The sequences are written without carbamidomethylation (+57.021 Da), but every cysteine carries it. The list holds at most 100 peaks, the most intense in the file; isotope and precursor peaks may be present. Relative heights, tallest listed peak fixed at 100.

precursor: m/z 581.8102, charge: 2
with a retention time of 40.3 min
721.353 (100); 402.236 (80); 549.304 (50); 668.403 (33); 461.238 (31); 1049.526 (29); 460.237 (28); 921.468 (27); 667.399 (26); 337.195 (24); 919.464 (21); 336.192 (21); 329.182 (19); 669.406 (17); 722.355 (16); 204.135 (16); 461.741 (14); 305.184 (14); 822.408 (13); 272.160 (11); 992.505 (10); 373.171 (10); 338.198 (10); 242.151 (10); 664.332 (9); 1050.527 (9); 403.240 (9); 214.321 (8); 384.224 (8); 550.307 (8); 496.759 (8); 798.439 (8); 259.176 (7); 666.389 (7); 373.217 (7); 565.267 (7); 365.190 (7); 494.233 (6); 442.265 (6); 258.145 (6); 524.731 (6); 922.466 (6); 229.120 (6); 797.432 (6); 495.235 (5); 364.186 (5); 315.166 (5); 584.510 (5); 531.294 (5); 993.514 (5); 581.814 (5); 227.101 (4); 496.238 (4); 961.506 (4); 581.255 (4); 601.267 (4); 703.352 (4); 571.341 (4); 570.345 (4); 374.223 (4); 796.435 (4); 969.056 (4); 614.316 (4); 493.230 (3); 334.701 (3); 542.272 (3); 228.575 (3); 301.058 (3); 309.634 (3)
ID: LGAK(lac)GDFPTGK (moderate, 75%); else something unlisted (very low, 25%)
Precursor neutral mass: 1161.606 Da
Fragment ions:
- y7, 721.35
- y4, 402.24
- y5, 549.30
- y8 2+, 461.24
- y10, 1049.53
- y8, 921.47
- int GAK(lac), 329.18
- y7 isotope, 722.36
- y2, 204.14
- y8 2+ isotope, 461.74
- y3, 305.18
- int AK(lac), 272.16
- y9, 992.51
- int K(lac)GD, 373.17
- b3, 242.15
- y6, 664.33
- y10 isotope, 1050.53
- y4 isotope, 403.24
- y4-H2O, 384.22
- y5 isotope, 550.31
- y9 2+, 496.76
- b4, 442.27
- int K(lac)G, 258.15
- y8 isotope, 922.47
- y5-H2O, 531.29
- y9 isotope, 993.51
- p 2+, 581.81
- b6, 614.32

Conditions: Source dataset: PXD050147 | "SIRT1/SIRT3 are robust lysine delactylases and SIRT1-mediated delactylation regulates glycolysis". The sample is from Homo sapiens. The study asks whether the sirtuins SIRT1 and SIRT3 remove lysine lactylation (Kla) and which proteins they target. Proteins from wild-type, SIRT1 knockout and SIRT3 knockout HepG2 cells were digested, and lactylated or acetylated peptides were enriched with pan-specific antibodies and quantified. The enzyme used for digestion was trypsin. Fragmentation by HCD; spectra measured on Q Exactive HF.